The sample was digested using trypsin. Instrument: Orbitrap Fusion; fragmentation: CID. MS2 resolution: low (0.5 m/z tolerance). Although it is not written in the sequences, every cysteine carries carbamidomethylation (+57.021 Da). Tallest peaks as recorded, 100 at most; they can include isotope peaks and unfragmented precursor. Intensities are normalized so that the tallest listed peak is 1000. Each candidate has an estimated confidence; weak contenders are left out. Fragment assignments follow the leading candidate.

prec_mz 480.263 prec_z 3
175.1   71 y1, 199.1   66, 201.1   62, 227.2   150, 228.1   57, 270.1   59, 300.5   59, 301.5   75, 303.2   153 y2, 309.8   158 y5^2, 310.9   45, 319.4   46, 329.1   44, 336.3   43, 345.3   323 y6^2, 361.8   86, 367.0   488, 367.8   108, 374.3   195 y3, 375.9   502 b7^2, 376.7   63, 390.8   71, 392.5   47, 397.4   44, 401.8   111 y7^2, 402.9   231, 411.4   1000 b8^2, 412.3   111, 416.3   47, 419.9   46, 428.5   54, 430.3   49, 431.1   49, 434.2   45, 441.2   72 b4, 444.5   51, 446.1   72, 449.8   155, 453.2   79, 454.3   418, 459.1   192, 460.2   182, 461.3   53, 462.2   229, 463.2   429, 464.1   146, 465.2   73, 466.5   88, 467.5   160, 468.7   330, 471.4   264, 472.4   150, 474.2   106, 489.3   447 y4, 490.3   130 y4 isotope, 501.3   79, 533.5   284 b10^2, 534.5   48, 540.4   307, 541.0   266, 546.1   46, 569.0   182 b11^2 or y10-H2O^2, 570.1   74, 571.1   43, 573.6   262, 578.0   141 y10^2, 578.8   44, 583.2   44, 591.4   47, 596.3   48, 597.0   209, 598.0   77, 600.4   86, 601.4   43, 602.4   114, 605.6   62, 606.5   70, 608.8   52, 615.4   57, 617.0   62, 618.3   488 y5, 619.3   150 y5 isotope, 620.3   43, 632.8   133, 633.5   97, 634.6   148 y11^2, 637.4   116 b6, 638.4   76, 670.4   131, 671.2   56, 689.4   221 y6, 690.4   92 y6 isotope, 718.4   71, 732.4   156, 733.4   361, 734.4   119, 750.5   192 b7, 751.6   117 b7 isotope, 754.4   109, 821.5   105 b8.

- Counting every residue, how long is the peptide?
  A total of 13 residues.

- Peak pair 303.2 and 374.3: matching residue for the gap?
  The gap is 71.1, which matches alanine (A), residue mass 71.0.

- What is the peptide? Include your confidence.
  GNLRPVLAEDAQR
Reliability: high

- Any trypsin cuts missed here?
  No missed cleavages.

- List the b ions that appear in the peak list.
  b4, b6, b7, b8 and b10.